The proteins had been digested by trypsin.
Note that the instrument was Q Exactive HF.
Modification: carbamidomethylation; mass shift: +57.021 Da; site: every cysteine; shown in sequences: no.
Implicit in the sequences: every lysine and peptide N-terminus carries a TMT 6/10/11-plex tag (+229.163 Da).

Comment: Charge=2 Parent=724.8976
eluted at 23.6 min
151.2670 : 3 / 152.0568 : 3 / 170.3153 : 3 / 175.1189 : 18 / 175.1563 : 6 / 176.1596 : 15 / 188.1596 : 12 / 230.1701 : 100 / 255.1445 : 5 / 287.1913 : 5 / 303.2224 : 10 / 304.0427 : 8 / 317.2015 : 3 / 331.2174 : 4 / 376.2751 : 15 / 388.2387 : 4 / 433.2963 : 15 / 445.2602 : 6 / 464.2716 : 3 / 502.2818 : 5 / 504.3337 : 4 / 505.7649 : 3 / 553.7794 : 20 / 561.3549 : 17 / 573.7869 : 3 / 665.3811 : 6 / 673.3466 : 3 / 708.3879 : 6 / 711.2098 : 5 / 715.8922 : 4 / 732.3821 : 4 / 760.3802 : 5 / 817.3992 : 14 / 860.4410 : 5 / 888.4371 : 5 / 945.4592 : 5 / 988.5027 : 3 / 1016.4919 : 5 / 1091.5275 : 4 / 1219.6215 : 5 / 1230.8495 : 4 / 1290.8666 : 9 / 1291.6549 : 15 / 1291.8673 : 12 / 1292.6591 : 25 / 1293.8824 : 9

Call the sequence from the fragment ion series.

The precursor at m/z 724.8976 with charge 2+ has a neutral mass of 1447.781 Da.

y ladder, starting at 19.018 for water plus a proton, read from the C-terminus:
y1 376.2751: +357.2573 = K(+229.16)
y2 433.2963: +57.0212 = G
y3 504.3337: +71.0374 = A
y4 561.3549: +57.0212 = G
Spacing between the final y ion and MH+: 887.43 = unidentified residues

b series, reading in from the N-terminus, initial value a proton (1.007):
b1 331.2174: +330.2101 = T with the terminal +229.16
b2 388.2387: +57.0213 = G
b3 445.2602: +57.0215 = G
b4 502.2818: +57.0216 = G
b ion 673.3466: +171.0648 = a gap that may be G + N (this step gives no order)
b ion 760.3802: +87.0336 = S
b ion 817.3992: +57.0190 = G
b ion 888.4371: +71.0379 = A
b ion 945.4592: +57.0221 = G
b ion 1016.4919: +71.0327 = A
From the last b ion to the whole peptide (MH+, less water): 414.29 = a gap that may be G + K(+229.16) (this step gives no order)

Reading, N- to C-terminus: TGGG<gap 171.0648>SGAGAGK (unresolved stretches are given as masses).

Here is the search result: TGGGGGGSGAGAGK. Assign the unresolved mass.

Gap 171.0648 -> GGG (171.064)
The whole peptide comes to 1447.778 Da, against 1447.781 measured.

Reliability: confident
Marked peaks: intact tag 230.1701; y4 561.3549; y2 433.2963; y1 376.2751; b9 817.3992; a1 303.2224; b3 445.2602; b10 888.4371; a10 860.4410; b8 760.3802; b4 502.2818; b12 1016.4919; b11 945.4592; b2 388.2387; precursor-H2O++ 715.8922; b1 331.2174; a8 732.3821; y3 504.3337; a12 988.5027; b7 673.3466